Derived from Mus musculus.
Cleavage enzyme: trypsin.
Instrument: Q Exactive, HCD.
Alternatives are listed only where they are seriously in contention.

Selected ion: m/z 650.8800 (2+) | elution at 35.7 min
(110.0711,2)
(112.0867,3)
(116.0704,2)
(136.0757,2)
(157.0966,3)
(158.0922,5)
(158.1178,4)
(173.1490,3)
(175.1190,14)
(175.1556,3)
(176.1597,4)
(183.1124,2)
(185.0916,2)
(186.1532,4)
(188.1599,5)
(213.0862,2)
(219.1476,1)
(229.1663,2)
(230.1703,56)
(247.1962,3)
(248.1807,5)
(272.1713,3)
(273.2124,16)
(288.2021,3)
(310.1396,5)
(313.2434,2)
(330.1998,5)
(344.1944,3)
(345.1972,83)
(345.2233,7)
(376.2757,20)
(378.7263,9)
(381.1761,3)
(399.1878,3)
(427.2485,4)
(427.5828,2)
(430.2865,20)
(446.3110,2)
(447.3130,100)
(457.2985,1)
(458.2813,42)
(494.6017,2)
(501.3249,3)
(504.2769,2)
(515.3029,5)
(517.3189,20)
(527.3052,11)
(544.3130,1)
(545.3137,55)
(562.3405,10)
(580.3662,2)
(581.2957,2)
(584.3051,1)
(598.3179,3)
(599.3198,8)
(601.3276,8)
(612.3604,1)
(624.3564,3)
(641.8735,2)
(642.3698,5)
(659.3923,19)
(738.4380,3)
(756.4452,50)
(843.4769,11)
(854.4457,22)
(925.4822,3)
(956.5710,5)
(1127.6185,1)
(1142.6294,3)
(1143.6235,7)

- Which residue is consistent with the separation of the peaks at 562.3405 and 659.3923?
  Observed 97.0518, residue mass 97.0528, matched to proline (P).

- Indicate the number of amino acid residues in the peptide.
  Residue count: 8.

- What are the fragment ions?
  376.2757  y1
447.3130  y2
562.3405  y3
659.3923  y4
330.1998  y4 2+
756.4452  y5
378.7263  y5 2+
843.4769  y6
345.1972  b1
458.2813  b2
545.3137  b3
642.3698  b4
854.4457  b6
925.4822  b7
527.3052  b3-H2O
624.3564  b4-H2O
430.2865  a2
517.3189  a3
641.8735  precursor-H2O 2+
157.0966  internal-SP-CO
185.0916  internal-SP
213.0862  internal-PN(deam)
310.1396  internal-PPN(deam)
381.1761  internal-PPN(deam)A
230.1703  intact tag

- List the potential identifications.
  (tmt)-DLSPPN(deam)AK(tmt) - almost certain, 99%

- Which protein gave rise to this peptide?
  Myosin light chain kinase 2, skeletal/cardiac muscle (Mylk2, Q8VCR8), residues 44 to 51.

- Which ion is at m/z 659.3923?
  m/z 659.3923 = y4; the last 4 residues (PNAK), charge 1+.

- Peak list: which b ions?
  b1, b2, b3, b4, b6 and b7.